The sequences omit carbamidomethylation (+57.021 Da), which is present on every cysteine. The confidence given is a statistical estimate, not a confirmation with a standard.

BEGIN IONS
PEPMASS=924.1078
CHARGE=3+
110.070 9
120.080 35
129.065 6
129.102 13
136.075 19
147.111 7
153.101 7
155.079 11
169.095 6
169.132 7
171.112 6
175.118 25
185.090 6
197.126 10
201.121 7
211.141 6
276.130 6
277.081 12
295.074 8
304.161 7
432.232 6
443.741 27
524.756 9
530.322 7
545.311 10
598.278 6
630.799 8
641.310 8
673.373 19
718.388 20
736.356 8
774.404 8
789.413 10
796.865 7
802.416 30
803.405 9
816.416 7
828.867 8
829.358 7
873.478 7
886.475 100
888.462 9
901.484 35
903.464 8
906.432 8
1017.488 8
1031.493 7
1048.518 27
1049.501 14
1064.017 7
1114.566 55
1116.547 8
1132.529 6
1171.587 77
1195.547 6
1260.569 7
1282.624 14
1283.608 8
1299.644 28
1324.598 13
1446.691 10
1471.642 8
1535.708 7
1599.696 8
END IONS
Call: RFQLQEVM[Oxidation]M[Oxidation]EFQGPMPAGMLIER
Confidence: confident
PTMs: oxidation on M8 and oxidation on M9
Chemical formula: C120H192N32O35S4
Mass error: -3.4 ppm
Explained intensity: 71%
Source protein: Laminin subunit beta-3 (LAMB3, Q13751)
Precursor neutral mass: 2769.302 Da
Order not fixed by the main ion series: R1-Q3, P14-M15, G18-M19
Peak identities: 120.080 immonium F, 129.065 internal-AG, 155.079 internal-GP, 169.095 internal-PA, 175.118 y1, 276.130 internal-FQ, 277.081 internal-M[Oxidation]E, 295.074 internal-M[Oxidation]M[Oxidation], 304.161 y2, 432.232 b3, 443.741 y8(2+), 524.756 b8(2+), 530.322 y4, 545.311 b4, 598.278 b9(2+), 673.373 b5, 718.388 y6, 789.413 y7, 802.416 b6, 828.867 b13(2+), 886.475 y8, 901.484 b7, 1031.493 b8-NH3, 1048.518 b8, 1114.566 y10, 1171.587 y11, 1195.547 b9, 1282.624 y12-NH3, 1299.644 y12, 1324.598 b10, 1471.642 b11, 1599.696 b12

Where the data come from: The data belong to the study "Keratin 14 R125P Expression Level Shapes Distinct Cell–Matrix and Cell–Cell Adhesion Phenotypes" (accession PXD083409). Taxon: Homo sapiens. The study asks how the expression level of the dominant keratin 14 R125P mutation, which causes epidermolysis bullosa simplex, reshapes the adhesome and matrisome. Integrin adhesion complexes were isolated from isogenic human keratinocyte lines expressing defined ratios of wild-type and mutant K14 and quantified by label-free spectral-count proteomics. Conditions of this sample: material: integrin adhesion complexes from keratinocytes; time: 72 h culture; extract: DTBP-crosslinked integrin adhesion complex isolation, in-gel trypsin digestion. For digestion, trypsin was used. Source instrument: Q Exactive HF.